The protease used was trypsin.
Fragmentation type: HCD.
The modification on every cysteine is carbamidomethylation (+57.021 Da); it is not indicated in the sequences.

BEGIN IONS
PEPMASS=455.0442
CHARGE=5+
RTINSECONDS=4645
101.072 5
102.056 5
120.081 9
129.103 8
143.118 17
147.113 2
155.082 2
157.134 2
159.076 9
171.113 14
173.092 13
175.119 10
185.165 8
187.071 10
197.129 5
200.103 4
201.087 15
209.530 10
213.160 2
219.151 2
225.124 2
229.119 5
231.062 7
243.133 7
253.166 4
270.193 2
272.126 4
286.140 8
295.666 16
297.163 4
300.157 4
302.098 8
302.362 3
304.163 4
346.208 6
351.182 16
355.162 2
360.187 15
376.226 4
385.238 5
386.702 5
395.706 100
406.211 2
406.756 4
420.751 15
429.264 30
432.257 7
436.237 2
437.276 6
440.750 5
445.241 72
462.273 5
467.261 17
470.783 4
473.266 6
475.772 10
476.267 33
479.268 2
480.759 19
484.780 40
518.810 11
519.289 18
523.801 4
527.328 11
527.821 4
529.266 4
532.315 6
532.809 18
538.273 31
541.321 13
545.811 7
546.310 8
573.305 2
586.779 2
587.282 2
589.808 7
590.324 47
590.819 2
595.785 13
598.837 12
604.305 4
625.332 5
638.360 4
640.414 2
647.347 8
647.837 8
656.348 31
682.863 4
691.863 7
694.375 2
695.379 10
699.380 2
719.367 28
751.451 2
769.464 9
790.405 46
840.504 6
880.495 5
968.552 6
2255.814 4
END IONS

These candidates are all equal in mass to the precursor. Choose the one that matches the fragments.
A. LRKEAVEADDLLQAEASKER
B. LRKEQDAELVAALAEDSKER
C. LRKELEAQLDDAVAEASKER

Option C. Count the b and y ions that match: 12 for A, 6 for B and 26 for C.

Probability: 99%
Peak identities: 395.71 (y7²⁺); 445.24 (y8²⁺); 590.32 (y5); 790.41 (y7); 484.78 (b8²⁺); 476.27 (b8-NH3²⁺); 538.27 (y10²⁺); 656.35 (b11²⁺); 719.37 (y6); 480.76 (y9²⁺); 519.29 (y4); 532.81 (b9-NH3²⁺); 143.12 (internal AV-CO); 351.18 (y6-H2O²⁺); 295.67 (y5²⁺); 420.75 (b7²⁺); 360.19 (y6²⁺); 201.09 (internal EA); 171.11 (internal AV); 173.09 (internal EA-CO); 541.32 (b9²⁺); 595.79 (y11²⁺); 598.84 (b10²⁺); 527.33 (b4); 475.77 (b8-H2O²⁺); 187.07 (internal DA); 175.12 (y1); 769.46 (b6); 159.08 (internal AS); 302.10 (internal DDA); 647.35 (b11-H2O²⁺); 647.84 (b11-NH3²⁺); 286.14 (internal DAV); 243.13 (internal EL); 691.86 (b12²⁺); 432.26 (y3); 231.06 (internal DD); 968.55 (b8); 532.32 (b9-H2O²⁺); 101.07 (Imm-Q); 229.12 (internal LD); 386.70 (y7-H2O²⁺); 102.06 (Imm-E); 376.23 (b6-H2O²⁺); 297.16 (y8³⁺); 253.17 (b2-NH3); 200.10 (internal AQ); 304.16 (y2); 682.86 (b12-H2O²⁺); 529.27 (y10-H2O²⁺); 272.13 (internal AEA); 300.16 (internal VAE); 640.41 (b5); 436.24 (y8-H2O²⁺); 587.28 (y11-H2O²⁺ 13C); 751.45 (b6-H2O); 573.31 (y5-NH3); 225.12 (internal EL-H2O); 586.78 (y11-H2O²⁺); 270.19 (b2)